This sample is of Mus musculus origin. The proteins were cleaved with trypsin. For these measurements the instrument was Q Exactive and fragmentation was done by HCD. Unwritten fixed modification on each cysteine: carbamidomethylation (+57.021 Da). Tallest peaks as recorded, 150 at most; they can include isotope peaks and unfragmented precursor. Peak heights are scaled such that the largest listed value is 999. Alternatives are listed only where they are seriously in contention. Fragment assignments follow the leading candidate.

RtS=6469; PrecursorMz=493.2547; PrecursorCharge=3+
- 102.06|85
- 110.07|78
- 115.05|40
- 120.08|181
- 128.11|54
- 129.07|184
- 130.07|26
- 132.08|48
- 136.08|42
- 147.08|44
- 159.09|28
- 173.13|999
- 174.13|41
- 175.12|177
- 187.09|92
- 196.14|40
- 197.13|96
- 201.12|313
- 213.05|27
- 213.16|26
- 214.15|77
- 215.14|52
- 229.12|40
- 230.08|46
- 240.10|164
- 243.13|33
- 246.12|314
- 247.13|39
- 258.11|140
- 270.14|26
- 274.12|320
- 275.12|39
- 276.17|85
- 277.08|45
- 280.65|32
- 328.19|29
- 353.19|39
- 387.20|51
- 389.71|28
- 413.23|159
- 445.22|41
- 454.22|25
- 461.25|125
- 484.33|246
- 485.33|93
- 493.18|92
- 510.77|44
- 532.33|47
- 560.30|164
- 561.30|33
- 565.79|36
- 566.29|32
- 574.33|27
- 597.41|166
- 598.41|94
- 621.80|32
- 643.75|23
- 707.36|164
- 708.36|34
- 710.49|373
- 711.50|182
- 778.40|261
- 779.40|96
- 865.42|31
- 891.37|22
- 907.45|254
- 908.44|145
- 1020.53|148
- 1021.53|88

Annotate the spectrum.
175.12 -> y1, 276.17 -> y2, 413.23 -> y3, 560.30 -> y4, 280.65 -> y4++, 707.36 -> y5, 778.40 -> y6, 389.71 -> y6++, 907.45 -> y7, 1020.53 -> y8, 510.77 -> y8++, 201.12 -> b2, 445.22 -> y7-H2O++, 565.79 -> y9-H2O++, 173.13 -> a2, 215.14 -> int. LE-CO, 240.10 -> int. EQ-H2O, 243.13 -> int. LE, 258.11 -> int. EQ, 102.06 -> immonium E, 110.07 -> immonium H, 120.08 -> immonium F, 174.13 -> a2 isotope, 561.30 -> y4 isotope, 566.29 -> y9-H2O++ isotope, 708.36 -> y5 isotope, 1021.53 -> y8 isotope

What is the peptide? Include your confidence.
{"SLEQIEAFFHTR": 0.99}